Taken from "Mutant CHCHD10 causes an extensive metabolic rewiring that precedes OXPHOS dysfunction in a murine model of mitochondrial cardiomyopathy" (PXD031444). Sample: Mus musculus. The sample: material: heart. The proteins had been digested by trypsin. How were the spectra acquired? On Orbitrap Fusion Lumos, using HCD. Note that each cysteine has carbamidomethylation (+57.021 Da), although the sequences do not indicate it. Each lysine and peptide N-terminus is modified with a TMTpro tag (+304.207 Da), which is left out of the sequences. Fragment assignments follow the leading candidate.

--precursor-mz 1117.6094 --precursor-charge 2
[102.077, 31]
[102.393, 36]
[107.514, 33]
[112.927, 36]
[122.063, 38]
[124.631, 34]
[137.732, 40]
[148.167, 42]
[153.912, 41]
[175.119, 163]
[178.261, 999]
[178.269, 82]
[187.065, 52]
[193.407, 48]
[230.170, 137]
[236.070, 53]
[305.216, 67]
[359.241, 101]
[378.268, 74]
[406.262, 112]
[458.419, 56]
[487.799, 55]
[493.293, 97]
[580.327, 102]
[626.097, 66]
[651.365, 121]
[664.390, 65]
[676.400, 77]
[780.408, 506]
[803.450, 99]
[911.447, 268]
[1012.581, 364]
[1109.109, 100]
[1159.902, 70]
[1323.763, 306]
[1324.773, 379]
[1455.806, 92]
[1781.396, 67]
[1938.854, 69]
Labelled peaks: 175.119 y1; 359.241 y3; 1012.581 y10; 1323.763 y13; 406.262 b1; 493.293 b2; 580.327 b3; 651.365 b4; 780.408 b5; 911.447 b6; 378.268 a1; 305.216 intact tag; 1324.773 y13 M+1
Likeliest peptide: TSSAEMPTIPLGSAVEAIR (almost certain)
Mods: only the fixed ones; Calculated mass: 2233.1949 Da; Bond coverage: 9 of 18; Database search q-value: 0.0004; Source protein: MICOS complex subunit Mic60 (Immt, Q8CAQ8); Location: 581-599; Neutral mass: 2233.204 Da; Residues whose order the peaks leave open: P7-I9, P10-E16, A17-I18